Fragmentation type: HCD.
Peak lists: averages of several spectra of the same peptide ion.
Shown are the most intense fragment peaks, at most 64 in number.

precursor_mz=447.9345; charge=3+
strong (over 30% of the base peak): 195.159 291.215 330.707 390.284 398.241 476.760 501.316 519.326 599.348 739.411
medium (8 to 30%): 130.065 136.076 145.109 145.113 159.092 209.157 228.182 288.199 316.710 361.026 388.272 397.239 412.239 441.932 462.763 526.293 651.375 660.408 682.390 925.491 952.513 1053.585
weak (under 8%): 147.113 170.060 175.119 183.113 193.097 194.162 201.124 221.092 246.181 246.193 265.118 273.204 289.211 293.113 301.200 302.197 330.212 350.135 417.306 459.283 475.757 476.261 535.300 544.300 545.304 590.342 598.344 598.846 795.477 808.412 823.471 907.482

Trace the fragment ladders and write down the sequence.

From precursor m/z 447.9345 and charge 3+, the neutral mass comes to 1340.782 Da.

y series, C-terminal end first, starting from the mass of water plus a proton (19.018):
y1 291.215: +272.197 = K(+144.10)
y2 390.284: +99.069 = V
y3 519.326: +129.042 = E
y4 682.390: +163.064 = Y
y5 739.411: +57.021 = G
y6 925.491: +186.080 = W
End of the y ladder to MH+: 416.30 = K(+144.10) with the terminal +144.10

For the b series, read from the N-terminus and start from a proton (1.007):
b1 417.306: +416.299 = K(+144.10) with the terminal +144.10
b3 660.408: +243.102 = a gap that could be D + Q, or E + N, or G + W
b4 823.471: +163.063 = Y
b5 952.513: +129.042 = E
Gap between the last b ion and the whole peptide (MH+, less water): 371.27 = a gap that could be K(+144.10) + V

Match = [iTRAQ4plex]-K[iTRAQ4plex]WGYEVK[iTRAQ4plex], mass (calc.) = 1340.782 Da.

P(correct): 0.99
Fragment matches: 291.215 (y1), 390.284 (y2), 476.760 (b5(2+)), 501.316 (y3-18), 519.326 (y3), 330.707 (b3(2+)), 739.411 (y5), 159.092 (Imm-W), 412.239 (b4(2+)), 682.390 (y4), 145.109 (cleaved tag), 136.076 (Imm-Y), 925.491 (y6), 441.932 (parent-18(3+)), 209.157 (b1(2+)), 660.408 (b3), 952.513 (b5), 526.293 (b6(2+)), 795.477 (a4), 302.197 (b2(2+)), 417.306 (b1), 193.097 (int. GY-28), 823.471 (b4), 273.204 (y1-18), 221.092 (int. GY), 293.113 (int. YE), 907.482 (y6-18), 265.118 (int. YE-28), 350.135 (int. GYE)